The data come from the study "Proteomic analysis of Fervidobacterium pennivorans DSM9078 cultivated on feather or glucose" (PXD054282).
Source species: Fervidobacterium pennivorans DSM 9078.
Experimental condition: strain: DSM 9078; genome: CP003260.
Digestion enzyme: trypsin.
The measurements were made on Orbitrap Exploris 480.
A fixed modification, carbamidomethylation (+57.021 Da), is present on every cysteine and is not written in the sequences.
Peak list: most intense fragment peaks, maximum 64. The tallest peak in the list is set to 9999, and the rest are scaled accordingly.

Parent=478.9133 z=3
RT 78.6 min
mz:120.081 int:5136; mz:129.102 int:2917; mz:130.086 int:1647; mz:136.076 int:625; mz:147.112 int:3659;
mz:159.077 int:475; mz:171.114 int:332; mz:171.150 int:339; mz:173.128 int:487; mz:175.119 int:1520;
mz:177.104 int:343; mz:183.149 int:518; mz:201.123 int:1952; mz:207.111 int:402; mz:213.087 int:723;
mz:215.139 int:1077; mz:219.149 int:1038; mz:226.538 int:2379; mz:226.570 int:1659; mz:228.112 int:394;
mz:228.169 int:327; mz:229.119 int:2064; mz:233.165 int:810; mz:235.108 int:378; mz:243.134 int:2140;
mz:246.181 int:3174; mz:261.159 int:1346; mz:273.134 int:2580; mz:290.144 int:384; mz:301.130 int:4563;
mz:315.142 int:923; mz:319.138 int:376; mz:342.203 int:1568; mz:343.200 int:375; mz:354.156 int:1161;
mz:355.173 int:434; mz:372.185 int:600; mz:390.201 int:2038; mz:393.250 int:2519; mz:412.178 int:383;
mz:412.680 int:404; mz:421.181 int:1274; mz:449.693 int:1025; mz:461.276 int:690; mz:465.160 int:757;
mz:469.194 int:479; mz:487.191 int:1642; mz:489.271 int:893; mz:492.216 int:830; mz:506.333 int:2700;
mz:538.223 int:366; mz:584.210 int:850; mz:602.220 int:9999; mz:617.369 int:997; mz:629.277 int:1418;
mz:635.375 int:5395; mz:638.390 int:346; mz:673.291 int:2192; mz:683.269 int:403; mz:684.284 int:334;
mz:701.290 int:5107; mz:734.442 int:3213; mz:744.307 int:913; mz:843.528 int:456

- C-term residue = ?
  Lysine, i.e. K.

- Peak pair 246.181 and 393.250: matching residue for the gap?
  With a residue mass of 147.068, phenylalanine (F) matches the gap of 147.069.

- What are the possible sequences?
  HYADDVVELFVK (confidence 99%)

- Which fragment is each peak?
  120.081 = immonium F, 129.102 = y1-H2O, 130.086 = y1-NH3, 136.076 = immonium Y, 147.112 = y1, 201.123 = internal VE-CO, 207.111 = internal YA-CO, 215.139 = internal EL-CO, 228.169 = y2-H2O, 229.119 = internal VE, 233.165 = internal LF-CO, 235.108 = internal YA, 243.134 = internal EL, 246.181 = y2, 261.159 = internal LF, 273.134 = a2, 301.130 = b2, 342.203 = internal VEL, 354.156 = b3-H2O, 390.201 = internal ELF, 393.250 = y3, 465.160 = internal YADD, 487.191 = b4, 489.271 = internal VELF, 506.333 = y4, 584.210 = b5-H2O, 602.220 = b5, 617.369 = y5-H2O, 635.375 = y5, 673.291 = a6, 701.290 = b6, 734.442 = y6

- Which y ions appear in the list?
  y1, y2, y3, y4, y5 and y6.

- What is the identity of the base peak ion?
  For m/z 602.220, the assignment is b5: the first 5 residues (HYADD), charge 1+.

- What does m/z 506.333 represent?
  m/z 506.333 is due to y4, that is, the last 4 residues (LFVK), charge 1+.